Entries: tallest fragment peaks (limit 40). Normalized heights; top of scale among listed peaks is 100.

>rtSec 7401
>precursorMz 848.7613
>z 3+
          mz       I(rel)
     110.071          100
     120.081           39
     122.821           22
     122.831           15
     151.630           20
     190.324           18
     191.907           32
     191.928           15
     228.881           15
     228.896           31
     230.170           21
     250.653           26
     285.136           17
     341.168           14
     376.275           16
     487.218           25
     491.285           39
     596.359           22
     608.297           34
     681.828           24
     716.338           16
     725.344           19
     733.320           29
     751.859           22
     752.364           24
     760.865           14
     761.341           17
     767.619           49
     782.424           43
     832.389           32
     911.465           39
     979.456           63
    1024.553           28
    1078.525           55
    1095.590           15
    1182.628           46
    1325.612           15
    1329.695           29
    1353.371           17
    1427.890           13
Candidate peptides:
  [TMT6plex]-EDGSDVFVHFSAIQ[Deamidated]GEGYK[TMT6plex] (high)
Modifications: a TMT 6/10/11-plex tag on the N-terminus, deamidation on Q14 and a TMT 6/10/11-plex tag on K19; Monoisotopic mass: 2543.2586 Da; Explained intensity: 66%; Backbone bonds with an ion: 12 of 18; Protein: Cold-shock protein (BWR10_05255, A0A0D6U4B7); Neutral mass: 2543.262 Da; Residues whose order the peaks leave open: E1-D5, G15-E16, G17-Y18
Peak labels:
imm. H	110.07
imm. F	120.08
intact tag	230.17
int. HF	285.14
y1	376.28
y3	596.36
b9++	608.30
b10++	681.83
b11-H2O++	716.34
b11++	725.34
b5	733.32
b12-H2O++	751.86
b12-H2O++ M+1	752.36
b12++	760.87
y5	782.42
b6	832.39
y6	911.47
b7	979.46
y7	1024.55
b8	1078.53
y8	1095.59
y9	1182.63
y10	1329.70

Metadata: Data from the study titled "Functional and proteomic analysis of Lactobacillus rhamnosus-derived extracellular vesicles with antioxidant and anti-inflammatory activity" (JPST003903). The specimen is from Lacticaseibacillus rhamnosus. The study compares the proteomes of naturally secreted extracellular vesicles (EVs) and artificially generated cell-derived vesicles (CDVs) from a water kefir isolate of Lactobacillus rhamnosus. The vesicle types were also compared in antioxidant and anti-inflammatory cell assays. Six samples were TMT 6-plex labelled and pooled into one LC-MS/MS run. The sample: strain: BS-Pro-8 (KCTC 15876BP); material: bacterial vesicles (extracellular vesicles and cell-derived vesicles, pooled); method: TMT 6-plex, nano-LC C18, Orbitrap Exploris 480; tmt channels: extracellular vesicles and cell-derived vesicles. The protein sample was treated with trypsin for digestion. These are HCD spectra.